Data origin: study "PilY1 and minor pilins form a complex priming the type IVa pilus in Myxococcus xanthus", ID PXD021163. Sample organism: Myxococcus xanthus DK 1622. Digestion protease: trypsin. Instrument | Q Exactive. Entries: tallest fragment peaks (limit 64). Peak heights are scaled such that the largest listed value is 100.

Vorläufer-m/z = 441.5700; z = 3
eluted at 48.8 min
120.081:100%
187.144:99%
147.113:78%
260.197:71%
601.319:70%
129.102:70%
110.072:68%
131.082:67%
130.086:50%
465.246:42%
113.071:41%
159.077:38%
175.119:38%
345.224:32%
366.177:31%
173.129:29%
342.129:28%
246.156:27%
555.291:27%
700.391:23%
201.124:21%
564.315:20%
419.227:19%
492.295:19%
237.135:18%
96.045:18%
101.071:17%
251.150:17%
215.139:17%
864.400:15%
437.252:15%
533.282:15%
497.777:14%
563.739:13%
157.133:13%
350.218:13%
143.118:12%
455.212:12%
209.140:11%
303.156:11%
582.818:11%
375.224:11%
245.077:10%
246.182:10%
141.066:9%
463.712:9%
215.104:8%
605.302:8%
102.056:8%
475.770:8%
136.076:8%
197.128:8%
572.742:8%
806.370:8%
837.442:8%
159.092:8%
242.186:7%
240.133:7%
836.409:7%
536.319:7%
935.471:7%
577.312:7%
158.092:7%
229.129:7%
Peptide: GTVDLHVPEDLK
Reliability: confident
Elemental formula: C58H95N15O20; Monoisotopic mass: 1321.6878 Da; Error: +0.3 ppm; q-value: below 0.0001; Protein: Tyrosine--tRNA ligase (tyrS, Q1D838); Protein's organism: Myxococcus xanthus; Precursor neutral mass: 1321.688 Da; Residues the ladder does not order: G1-T2, P8-E9
Assigned peaks: 102.056 = immonium E, 110.072 = immonium H, 129.102 = y1-H2O, 130.086 = y1-NH3, 131.082 = a2, 141.066 = b2-H2O, 147.113 = y1, 159.077 = b2, 240.133 = b3-H2O, 242.186 = y2-H2O, 260.197 = y2, 303.156 = b6-H2O++, 342.129 = internal PED, 350.218 = internal LHV, 366.177 = internal DLH, 375.224 = y3, 419.227 = y7++, 455.212 = internal PEDL, 465.246 = internal VDLH, 475.770 = y8++, 533.282 = y9++, 582.818 = y10++, 601.319 = y5, 605.302 = b6-H2O, 700.391 = y6, 837.442 = y7